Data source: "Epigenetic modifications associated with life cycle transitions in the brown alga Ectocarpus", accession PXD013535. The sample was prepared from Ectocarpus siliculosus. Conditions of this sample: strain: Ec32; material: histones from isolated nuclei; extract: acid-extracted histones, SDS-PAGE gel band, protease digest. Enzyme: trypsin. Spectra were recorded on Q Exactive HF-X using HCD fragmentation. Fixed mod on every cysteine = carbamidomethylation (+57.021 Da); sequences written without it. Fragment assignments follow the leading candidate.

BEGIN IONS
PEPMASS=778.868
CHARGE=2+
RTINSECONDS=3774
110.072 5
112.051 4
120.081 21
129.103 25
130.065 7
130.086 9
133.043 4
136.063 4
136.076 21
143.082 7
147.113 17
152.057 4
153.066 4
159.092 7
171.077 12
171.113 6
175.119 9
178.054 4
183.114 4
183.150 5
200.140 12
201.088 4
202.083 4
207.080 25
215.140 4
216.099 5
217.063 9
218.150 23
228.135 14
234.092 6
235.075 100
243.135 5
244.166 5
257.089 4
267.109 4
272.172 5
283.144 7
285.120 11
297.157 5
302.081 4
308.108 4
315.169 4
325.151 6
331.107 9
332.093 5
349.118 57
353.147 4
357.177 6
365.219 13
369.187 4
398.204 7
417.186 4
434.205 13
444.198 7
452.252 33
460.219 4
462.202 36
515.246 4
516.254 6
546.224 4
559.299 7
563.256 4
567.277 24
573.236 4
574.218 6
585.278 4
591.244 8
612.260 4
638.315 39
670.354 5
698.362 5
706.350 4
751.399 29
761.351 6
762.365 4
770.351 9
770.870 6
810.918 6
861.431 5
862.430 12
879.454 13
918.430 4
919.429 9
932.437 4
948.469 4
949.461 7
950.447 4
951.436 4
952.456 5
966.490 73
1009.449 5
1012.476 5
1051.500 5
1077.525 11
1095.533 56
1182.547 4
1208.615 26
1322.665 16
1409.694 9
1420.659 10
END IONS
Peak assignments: 147.113 is y1, 218.150 is y2, 365.219 is y3, 452.252 is y4, 567.277 is y5, 638.315 is y6, 751.399 is y7, 879.454 is y8, 966.490 is y9, 1095.533 is y10, 1208.615 is y11, 1322.665 is y12, 1409.694 is y13, 235.075 is b2, 349.118 is b3, 462.202 is b4, 591.244 is b5, 129.103 is y1-18, 130.086 is y1-17, 200.140 is y2-18, 862.430 is y8-17, 949.461 is y9-17, 1077.525 is y10-18, 171.077 is b2-64, 217.063 is b2-18, 285.120 is b3-64, 331.107 is b3-18, 332.093 is b3-17, 398.204 is b4-64, 573.236 is b5-18, 574.218 is b5-17, 207.080 is a2, 434.205 is a4, 770.351 is p-17^2, 202.083 is int(SN), 215.140 is int(LE-28), 216.099 is int(SQ), 228.135 is int(NL), 243.135 is int(LE), 297.157 is int(SNL-18), 315.169 is int(SNL), 357.177 is int(NLE), 120.081 is imm. F
Peptide matches:
* M[Oxidation]SNLESQLADSFAK [near certain]
Modified residues: oxidation on M1
Calculated mass: 1555.7188 Da
Share of listed intensity explained: 73%
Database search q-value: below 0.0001
Measured neutral mass: 1555.721 Da